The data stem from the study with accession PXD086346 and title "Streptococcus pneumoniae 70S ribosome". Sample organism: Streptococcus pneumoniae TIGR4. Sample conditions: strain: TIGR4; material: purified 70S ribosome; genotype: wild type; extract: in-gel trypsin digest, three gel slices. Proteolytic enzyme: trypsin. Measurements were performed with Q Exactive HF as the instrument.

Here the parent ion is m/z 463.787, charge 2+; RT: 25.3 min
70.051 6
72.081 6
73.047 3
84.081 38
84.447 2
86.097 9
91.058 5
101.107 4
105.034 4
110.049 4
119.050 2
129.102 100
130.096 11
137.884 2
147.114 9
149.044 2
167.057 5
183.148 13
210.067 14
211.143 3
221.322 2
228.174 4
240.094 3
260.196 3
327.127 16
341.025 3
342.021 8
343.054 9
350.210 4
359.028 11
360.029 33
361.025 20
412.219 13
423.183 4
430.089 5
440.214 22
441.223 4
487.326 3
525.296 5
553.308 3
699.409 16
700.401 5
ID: KVPDNLIK [90%]
PTMs: none | Formula: C42H75N11O12 | Theoretical neutral mass: 925.5597 Da | Intensity explained: 45% | Cleavages seen: 4 of 7 | Species: Streptococcus pneumoniae | Neutral mass: 925.559 Da
What each peak is: {"Imm-V": 72.081, "Imm-K-17": 84.081, "Imm-L/I": 86.097, "a1": 101.107, "y1-18": 129.102, "y1": 147.114, "b2-17": 211.143, "b2": 228.174, "y2": 260.196, "y6(2+)": 350.210, "y4": 487.326, "y6": 699.409}